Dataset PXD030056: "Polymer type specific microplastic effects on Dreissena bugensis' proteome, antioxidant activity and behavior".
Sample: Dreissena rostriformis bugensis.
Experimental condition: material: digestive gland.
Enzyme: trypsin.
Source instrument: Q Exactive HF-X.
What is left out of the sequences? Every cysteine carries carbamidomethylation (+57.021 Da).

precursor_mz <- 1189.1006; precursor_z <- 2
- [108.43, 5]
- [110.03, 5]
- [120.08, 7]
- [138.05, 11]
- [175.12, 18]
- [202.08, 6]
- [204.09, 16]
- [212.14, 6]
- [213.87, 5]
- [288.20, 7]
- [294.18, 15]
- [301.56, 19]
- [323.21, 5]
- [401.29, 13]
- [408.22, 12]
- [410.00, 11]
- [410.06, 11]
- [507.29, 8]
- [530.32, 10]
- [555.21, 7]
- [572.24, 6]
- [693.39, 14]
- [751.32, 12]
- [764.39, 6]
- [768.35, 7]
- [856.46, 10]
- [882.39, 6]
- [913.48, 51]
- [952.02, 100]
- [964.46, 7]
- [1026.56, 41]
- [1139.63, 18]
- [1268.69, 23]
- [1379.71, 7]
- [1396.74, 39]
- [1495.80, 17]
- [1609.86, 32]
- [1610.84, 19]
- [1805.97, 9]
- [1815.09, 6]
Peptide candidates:
#1 TDNSGPPVNVQEILGYYEILR: very strong, 99%
Modified residues: none
Formula: C106H165N27O35
Precursor mass error: -4.0 ppm
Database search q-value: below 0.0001
Protein: Uncharacterized protein (DPMN_014660, A0A9D4NA31)
Location: 280-300
Residues the ladder does not order: T1-G5, P7-V8
Explained peaks:
175.12 → y1
288.20 → y2
294.18 → int. PPV
401.29 → y3
408.22 → int. PPVN
507.29 → int. PPVNV
530.32 → y4
555.21 → b6-NH3
572.24 → b6
693.39 → y5
751.32 → b8-NH3
768.35 → b8
856.46 → y6
882.39 → b9
913.48 → y7
952.02 → y16^2
1026.56 → y8
1139.63 → y9
1268.69 → y10
1379.71 → y11-NH3
1396.74 → y11
1495.80 → y12
1609.86 → y13
1805.97 → y15